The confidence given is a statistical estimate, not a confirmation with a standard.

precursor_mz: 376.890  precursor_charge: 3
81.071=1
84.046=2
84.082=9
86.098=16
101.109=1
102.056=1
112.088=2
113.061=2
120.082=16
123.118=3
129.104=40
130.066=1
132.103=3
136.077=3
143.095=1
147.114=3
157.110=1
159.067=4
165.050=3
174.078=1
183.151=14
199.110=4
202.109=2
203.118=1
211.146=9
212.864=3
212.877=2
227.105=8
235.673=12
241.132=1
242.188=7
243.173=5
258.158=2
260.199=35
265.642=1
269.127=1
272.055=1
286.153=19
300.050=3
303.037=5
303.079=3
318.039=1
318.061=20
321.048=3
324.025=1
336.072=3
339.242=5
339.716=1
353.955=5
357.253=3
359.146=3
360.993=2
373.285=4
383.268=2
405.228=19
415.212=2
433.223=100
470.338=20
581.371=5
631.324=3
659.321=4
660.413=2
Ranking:
1. KEQSWIPKI (strong)
2. REFEPLLKP (very weak)
More than one peptide fits the precursor and some of the fragments.
Modifications: none | Calculated monoisotopic mass: 1127.6339 Da | Explained intensity: 28% | Bonds covered: 4 of 8 | Measured neutral mass: 1127.648 Da | Stretches of unproven order: K1-W5
Ion assignments, taking the likeliest candidate: 84.046 = immonium E-H2O, 84.082 = immonium K-NH3, 86.098 = immonium L/I, 101.109 = a1, 102.056 = immonium E, 132.103 = y1, 235.673 = y4++, 242.188 = y2-H2O, 243.173 = y2-NH3, 260.199 = y2, 339.242 = y3-H2O, 357.253 = y3, 470.338 = y4, 631.324 = a5, 659.321 = b5

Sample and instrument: The specimen is from Homo sapiens. HLA-I complexes immunoprecipitated with cross-linked W6/32 antibody from 10^8 cells, C18 desalting, iRT spike-in; Easy-nLC 1200 with 450 mm C18 column, 120 min gradient, Q Exactive HF-X, DDA Top20 and DIA. Take into account that no protease digestion was applied to these peptides. Fragmentation: HCD.